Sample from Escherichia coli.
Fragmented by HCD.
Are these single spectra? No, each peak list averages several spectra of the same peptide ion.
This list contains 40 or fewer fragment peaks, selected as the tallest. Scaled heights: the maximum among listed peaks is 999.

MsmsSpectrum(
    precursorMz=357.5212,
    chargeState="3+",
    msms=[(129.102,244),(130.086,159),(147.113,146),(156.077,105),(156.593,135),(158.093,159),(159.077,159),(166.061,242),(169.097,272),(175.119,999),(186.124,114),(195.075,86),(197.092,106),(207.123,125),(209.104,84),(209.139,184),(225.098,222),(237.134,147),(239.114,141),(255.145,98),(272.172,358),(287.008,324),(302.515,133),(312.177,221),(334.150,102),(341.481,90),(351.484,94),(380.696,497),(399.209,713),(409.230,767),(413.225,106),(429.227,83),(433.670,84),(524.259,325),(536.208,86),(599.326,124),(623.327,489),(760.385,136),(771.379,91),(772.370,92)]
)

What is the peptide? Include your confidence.
VNPHVDHPR (99%)

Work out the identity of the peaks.
158.093 [y1-17], 175.119 [y1], 186.124 [a2], 197.092 [b2-17], 209.139 [internal HV-28], 237.134 [internal HV], 255.145 [y2-17], 272.172 [y2], 380.696 [y6(2+)], 409.230 [y3], 429.227 [y7(2+)], 524.259 [y4], 623.327 [y5], 760.385 [y6]